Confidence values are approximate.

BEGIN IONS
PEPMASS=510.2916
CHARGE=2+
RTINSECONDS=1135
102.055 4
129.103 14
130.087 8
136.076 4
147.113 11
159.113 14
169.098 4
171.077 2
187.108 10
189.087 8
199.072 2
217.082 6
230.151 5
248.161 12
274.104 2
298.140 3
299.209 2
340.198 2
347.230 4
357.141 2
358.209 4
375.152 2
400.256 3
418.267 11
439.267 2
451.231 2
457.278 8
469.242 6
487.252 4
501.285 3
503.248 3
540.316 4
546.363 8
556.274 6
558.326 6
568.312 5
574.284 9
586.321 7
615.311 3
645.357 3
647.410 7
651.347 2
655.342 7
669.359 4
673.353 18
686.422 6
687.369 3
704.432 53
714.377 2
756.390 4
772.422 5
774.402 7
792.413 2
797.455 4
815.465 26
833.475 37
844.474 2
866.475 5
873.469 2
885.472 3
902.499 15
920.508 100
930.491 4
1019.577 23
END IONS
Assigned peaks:
- y1+, 147.113
- y2+, 248.161
- y3+, 347.230
- y4+, 418.267
- y5+, 546.363
- y6+, 647.410
- y7+, 704.432
- y8+, 833.475
- y9+, 920.508
- b2+, 187.108
- b7+, 673.353
- b8+, 772.422
- b9+, 873.469
- y1-H2O+, 129.103
- y1-NH3+, 130.087
- y2-H2O+, 230.151
- y4-H2O+, 400.256
- y7-H2O+, 686.422
- y8-H2O+, 815.465
- y9-H2O+, 902.499
- b2-H2O+, 169.098
- b3-H2O+, 298.140
- b7-H2O+, 655.342
- a2+, 159.113
- a7+, 645.357
- precursor-H2O++, 501.285
- precursor+, 1019.577
- int. SE-CO, 189.087
- int. SE-H2O, 199.072
- int. SE, 217.082
- int. SEG, 274.104
- int. KAV, 299.209
- int. GTKA, 358.209
- int. SEGT, 375.152
- imm(E), 102.055
Putative IDs:
* VSEGTKAVTK	near certain, 99%
Elemental formula: C43H78N12O16
Mass error: +2.7 ppm
Intensity explained: 80%
Neutral mass: 1018.569 Da
Order not shown by the fragments: none

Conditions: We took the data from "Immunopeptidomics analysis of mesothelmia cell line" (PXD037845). Origin (species): Homo sapiens. These peptides were analyzed without prior protease digestion. Note that the instrument was Orbitrap Fusion.